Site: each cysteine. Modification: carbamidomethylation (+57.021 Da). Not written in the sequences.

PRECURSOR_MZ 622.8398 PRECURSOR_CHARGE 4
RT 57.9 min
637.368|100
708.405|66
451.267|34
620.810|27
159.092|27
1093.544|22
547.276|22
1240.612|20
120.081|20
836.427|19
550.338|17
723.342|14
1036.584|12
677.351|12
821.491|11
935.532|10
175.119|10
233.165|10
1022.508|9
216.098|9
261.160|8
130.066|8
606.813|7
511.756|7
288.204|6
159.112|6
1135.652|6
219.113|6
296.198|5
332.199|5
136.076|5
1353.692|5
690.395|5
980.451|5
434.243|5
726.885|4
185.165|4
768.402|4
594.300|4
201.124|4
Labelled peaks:
  175.119 y1
  288.204 y2
  451.267 y3
  550.338 y4
  637.368 y5
  708.405 y6
  821.491 y7
  935.532 y8
  1036.584 y9
  1135.652 y10
  594.300 b5
  723.342 b6
  836.427 b7
  1022.508 b8
  511.756 b8++
  1093.544 b9
  547.276 b9++
  1240.612 b10
  620.810 b10++
  1353.692 b11
  677.351 b11++
  726.885 b12++
  434.243 y3-NH3
  690.395 y6-H2O
  768.402 b13-H2O++
  201.124 int VT
  216.098 int TN
  219.113 int AF
  233.165 int FI-CO
  261.160 int FI
  332.199 int AFI
  120.081 F immonium
  136.076 Y immonium
  159.092 W immonium
Peptide call: LTNHQELWAFIVTNLASVYIR (prob. 0.99)
Modifications: none
Elemental formula: C116H178N30O31
Calculated mass: 2487.3274 Da
Mass error: +1.1 ppm
Bonds covered: 16 of 20
Protein match: MAU2 chromatid cohesion factor homolog (MAU2, Q9Y6X3)
Observed mass: 2487.330 Da
Order not shown by the fragments: L1-Q5

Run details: Species: Homo sapiens. The peptides result from digestion with trypsin. The technique used to fragment the peptides was HCD.